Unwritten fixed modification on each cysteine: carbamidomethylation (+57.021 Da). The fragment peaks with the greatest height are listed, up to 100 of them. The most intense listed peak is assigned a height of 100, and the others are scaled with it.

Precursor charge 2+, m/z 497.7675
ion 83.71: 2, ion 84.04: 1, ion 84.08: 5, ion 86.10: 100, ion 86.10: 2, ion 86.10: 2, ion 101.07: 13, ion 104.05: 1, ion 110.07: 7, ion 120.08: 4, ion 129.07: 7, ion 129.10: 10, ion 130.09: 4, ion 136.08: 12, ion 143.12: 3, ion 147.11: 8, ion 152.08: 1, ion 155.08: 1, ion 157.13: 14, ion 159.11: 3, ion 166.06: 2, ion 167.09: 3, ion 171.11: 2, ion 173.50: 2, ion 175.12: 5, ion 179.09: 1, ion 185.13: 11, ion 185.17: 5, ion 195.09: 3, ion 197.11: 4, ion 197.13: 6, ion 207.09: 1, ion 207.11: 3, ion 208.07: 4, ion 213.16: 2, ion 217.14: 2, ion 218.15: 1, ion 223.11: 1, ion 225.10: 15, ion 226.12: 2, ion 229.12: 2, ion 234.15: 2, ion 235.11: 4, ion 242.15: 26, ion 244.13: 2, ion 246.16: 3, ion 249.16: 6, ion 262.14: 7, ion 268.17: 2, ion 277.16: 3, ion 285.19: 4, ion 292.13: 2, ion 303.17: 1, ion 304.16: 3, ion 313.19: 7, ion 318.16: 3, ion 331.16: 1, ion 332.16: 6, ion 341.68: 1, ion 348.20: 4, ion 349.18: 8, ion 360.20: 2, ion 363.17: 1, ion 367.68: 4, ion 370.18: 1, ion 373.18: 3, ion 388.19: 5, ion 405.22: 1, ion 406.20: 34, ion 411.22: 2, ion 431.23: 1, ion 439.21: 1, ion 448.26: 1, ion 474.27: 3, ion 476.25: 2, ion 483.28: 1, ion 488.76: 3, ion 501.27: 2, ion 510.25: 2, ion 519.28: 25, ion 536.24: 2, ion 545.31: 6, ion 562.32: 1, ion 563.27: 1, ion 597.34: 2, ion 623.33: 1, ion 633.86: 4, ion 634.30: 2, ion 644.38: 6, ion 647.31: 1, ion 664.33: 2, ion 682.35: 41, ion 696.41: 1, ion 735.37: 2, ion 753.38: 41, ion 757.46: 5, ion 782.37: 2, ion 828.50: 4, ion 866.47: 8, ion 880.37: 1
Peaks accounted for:
y1+ 147.11
y2+ 262.14
y3+ 349.18
y4+ 406.20
y5+ 519.28
y6+ 682.35
y6++ 341.68
y7+ 753.38
y8+ 866.47
b2+ 129.07
b3+ 242.15
b4+ 313.19
b5+ 476.25
y1-H2O+ 129.10
y1-NH3+ 130.09
y2-H2O+ 244.13
y3-H2O+ 331.16
y4-H2O+ 388.19
y5-H2O+ 501.27
y6-H2O+ 664.33
y7-H2O+ 735.37
a2+ 101.07
a4+ 285.19
a5+ 448.26
prec-H2O++ 488.76
int. IG-CO 143.12
int. AL-CO 157.13
int. IG 171.11
int. AL 185.13
int. AY-CO 207.11
int. AY 235.11
int. YI-CO 249.16
int. YI 277.16
int. LAY 348.20
int. IGSD 373.18
int. AYIG 405.22
immonium K-NH3 84.08
immonium L/I 86.10
immonium Y 136.08
Best candidate: GALAYIGSDK
Confidence in the match: 99%
Chemical formula: C44H71N11O15
Matched intensity: 72%
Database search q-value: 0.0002
Species: Saccharomyces cerevisiae
Measured neutral mass: 993.520 Da
Order not fixed by the main ion series: G1-A2

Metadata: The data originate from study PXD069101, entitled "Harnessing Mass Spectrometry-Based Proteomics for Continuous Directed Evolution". Sampled organism(s): Saccharomyces cerevisiae. Proteins were subjected to digestion with trypsin. Fragmentation type: HCD.